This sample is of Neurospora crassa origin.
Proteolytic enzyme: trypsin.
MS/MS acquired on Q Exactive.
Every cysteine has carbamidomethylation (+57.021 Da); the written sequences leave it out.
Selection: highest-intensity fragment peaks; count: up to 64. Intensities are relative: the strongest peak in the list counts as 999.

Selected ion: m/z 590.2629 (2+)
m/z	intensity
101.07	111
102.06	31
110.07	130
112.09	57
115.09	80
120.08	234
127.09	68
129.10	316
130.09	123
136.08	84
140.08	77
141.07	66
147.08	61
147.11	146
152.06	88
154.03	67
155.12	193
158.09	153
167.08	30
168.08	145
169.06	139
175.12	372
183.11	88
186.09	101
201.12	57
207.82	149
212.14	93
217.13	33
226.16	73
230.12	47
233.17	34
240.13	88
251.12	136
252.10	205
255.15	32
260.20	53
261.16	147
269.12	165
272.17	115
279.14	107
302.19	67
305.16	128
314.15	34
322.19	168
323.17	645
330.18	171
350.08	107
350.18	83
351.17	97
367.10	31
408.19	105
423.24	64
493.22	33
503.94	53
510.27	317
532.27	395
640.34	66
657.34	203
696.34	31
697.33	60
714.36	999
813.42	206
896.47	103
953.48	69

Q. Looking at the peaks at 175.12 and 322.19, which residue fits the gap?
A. Observed difference: 147.07. Matching residue: phenylalanine (F). Residue mass: 147.07.

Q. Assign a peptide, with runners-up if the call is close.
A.
#1 QGT[Phospho]VGFSTFR (99%)

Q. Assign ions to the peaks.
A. 101.07 (a1), 112.09 (Imm-R-17), 120.08 (Imm-F), 158.09 (a2), 168.08 (b2-18), 169.06 (b2-17), 175.12 (y1), 186.09 (b2), 269.12 (b3-98), 305.16 (y2-17), 322.19 (y2), 350.08 (b3-17), 367.10 (b3), 423.24 (y3), 510.27 (y4), 657.34 (y5), 696.34 (y6-18), 697.33 (y6-17), 714.36 (y6), 813.42 (y7), 896.47 (y8-98), 953.48 (y9-98)